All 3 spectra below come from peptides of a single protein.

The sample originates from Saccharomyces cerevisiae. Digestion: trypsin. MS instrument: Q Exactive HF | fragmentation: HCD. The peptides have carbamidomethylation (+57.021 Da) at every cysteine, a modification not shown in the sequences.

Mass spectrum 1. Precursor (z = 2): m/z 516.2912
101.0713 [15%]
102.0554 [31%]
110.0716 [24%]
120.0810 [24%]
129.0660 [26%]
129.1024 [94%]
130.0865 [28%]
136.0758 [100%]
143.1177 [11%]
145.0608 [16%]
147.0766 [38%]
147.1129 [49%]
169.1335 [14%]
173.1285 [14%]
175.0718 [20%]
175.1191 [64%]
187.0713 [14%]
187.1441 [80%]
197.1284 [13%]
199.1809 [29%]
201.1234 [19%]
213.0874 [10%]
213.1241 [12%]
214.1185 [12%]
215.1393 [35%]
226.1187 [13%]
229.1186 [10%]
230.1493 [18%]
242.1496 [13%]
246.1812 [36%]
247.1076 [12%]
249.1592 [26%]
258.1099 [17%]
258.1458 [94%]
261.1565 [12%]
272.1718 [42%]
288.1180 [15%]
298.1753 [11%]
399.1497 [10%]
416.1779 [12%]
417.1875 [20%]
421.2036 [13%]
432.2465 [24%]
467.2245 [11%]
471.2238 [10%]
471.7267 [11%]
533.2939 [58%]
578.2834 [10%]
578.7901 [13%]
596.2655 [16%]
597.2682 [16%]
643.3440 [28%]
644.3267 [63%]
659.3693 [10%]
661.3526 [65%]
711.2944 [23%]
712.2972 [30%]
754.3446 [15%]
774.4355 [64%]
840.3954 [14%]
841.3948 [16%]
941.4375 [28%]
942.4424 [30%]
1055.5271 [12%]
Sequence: SGLIQTGEVK
ID confidence: 99%
Also possible: none found
Marked peaks:
101.0713 → Imm-Q
102.0554 → Imm-E
129.1024 → y1-H2O
130.0865 → y1-NH3
145.0608 → b2
147.1129 → y1
230.1493 → a3
246.1812 → y2
258.1458 → b3
288.1180 → TGE internal
416.1779 → QTGE internal
432.2465 → y4
533.2939 → y5
643.3440 → y6-H2O
644.3267 → y6-NH3
661.3526 → y6
774.4355 → y7

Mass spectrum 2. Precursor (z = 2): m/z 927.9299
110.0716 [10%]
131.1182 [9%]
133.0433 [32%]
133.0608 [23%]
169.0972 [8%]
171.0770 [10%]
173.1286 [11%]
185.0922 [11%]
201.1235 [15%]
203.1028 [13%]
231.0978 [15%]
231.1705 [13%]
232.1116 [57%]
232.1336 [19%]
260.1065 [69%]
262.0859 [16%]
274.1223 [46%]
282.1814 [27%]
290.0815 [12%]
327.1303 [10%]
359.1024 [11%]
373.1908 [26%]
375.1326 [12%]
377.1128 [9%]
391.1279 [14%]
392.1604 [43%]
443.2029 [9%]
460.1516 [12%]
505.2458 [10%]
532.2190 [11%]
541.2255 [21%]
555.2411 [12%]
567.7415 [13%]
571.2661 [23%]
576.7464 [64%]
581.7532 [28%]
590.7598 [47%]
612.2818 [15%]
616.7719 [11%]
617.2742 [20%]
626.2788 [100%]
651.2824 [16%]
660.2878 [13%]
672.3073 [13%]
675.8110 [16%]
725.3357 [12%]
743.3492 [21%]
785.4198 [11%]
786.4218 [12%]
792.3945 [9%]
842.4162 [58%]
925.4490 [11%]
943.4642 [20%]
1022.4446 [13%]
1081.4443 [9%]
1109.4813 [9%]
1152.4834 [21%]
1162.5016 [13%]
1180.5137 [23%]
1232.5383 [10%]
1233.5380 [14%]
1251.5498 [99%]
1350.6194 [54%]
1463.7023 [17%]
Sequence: VPTVEHEDDSAAVICVN
ID confidence: 95%
Also possible: none found
Marked peaks:
110.0716 → Imm-H
133.0433 → Imm-C(cam)
133.0608 → y1
173.1286 → TV-CO internal
201.1235 → TV internal
232.1116 → CV-CO internal
260.1065 → CV internal
274.1223 → IC internal
373.1908 → VIC internal
375.1326 → y3-NH3
392.1604 → y3
505.2458 → y4
555.2411 → b10 2+
581.7532 → b11-H2O 2+
590.7598 → b11 2+
617.2742 → b12-H2O 2+
626.2788 → b12 2+
675.8110 → b13 2+
792.3945 → b7
1022.4446 → b9
1109.4813 → b10
1162.5016 → b11-H2O
1180.5137 → b11
1233.5380 → b12-H2O
1251.5498 → b12
1350.6194 → b13
1463.7023 → b14

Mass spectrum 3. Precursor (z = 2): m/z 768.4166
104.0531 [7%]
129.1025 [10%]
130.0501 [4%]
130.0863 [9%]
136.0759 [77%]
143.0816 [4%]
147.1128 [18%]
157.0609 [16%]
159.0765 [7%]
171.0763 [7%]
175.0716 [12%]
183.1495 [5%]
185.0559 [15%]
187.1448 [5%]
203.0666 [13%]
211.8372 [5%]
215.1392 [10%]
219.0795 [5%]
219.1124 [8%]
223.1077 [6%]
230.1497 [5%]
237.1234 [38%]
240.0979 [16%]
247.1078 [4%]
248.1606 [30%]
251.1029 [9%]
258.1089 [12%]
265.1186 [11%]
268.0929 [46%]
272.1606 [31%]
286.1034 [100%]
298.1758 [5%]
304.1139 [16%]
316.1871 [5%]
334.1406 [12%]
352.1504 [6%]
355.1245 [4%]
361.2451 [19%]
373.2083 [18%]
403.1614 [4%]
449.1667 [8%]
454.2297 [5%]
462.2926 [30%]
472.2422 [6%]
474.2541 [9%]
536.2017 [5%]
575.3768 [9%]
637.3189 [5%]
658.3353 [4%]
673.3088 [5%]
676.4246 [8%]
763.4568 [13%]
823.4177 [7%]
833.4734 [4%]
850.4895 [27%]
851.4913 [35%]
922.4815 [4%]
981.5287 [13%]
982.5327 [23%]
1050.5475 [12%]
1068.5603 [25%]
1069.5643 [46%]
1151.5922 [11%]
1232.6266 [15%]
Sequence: TGLITGAVSVYTPEK
ID confidence: 99%
Also possible: none found
Marked peaks:
129.1025 → y1-H2O
130.0863 → y1-NH3
136.0759 → Imm-Y
147.1128 → y1
159.0765 → b2
272.1606 → b3
373.2083 → y3
474.2541 → y4
637.3189 → y5
823.4177 → y7
922.4815 → y8
1050.5475 → y10
1151.5922 → y11

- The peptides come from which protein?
  ATP-dependent 6-phosphofructokinase subunit alpha (PFK1, P16861).

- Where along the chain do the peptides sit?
  SGLIQTGEVK (634-643), TGLITGAVSVYTPEK (778-792), VPTVEHEDDSAAVICVN (914-930).

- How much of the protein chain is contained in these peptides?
  4%, that is 42 of 987 residues.